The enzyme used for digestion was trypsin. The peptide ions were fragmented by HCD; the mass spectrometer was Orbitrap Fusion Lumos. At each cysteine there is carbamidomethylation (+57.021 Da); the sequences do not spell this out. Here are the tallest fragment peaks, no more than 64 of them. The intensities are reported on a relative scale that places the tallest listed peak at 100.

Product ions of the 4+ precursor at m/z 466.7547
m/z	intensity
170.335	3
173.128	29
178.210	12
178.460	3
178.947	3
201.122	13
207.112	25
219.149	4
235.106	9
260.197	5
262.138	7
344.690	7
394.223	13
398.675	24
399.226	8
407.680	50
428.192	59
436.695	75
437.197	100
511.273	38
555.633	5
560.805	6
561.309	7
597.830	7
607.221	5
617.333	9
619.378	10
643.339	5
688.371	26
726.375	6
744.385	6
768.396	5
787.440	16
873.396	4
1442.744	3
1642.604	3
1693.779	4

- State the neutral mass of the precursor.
  1862.990 Da. Working: subtract the proton mass 1.00728 from the m/z, then multiply by 4.

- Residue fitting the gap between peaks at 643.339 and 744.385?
  Peak-to-peak difference 101.046; matches threonine (T), residue mass 101.048.

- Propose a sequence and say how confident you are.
  SLKEGQTVSFVAERGQK
Reliability: 0.99

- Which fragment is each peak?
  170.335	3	n/a
173.128	29	a2
178.210	12	n/a
178.460	3	n/a
178.947	3	n/a
201.122	13	b2
207.112	25	n/a
219.149	4	n/a
235.106	9	n/a
260.197	5	n/a
262.138	7	n/a
344.690	7	y6^2+
394.223	13	y7^2+
398.675	24	n/a
399.226	8	n/a
407.680	50	n/a
428.192	59	n/a
436.695	75	n/a
437.197	100	n/a
511.273	38	y9^2+
555.633	5	n/a
560.805	6	y10^2+
561.309	7	y10^2+ iso1
597.830	7	n/a
607.221	5	n/a
617.333	9	y5
619.378	10	n/a
643.339	5	b6
688.371	26	y6
726.375	6	b7-H2O
744.385	6	b7
768.396	5	y14^2+
787.440	16	y7
873.396	4	n/a
1442.744	3	n/a
1642.604	3	n/a
1693.779	4	n/a

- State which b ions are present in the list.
  b2, b6 and b7.

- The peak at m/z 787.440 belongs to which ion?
  The peak at m/z 787.440 is y7: the last 7 residues (VAERGQK), charge 1+.

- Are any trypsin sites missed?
  2 altogether: after K3 and R14.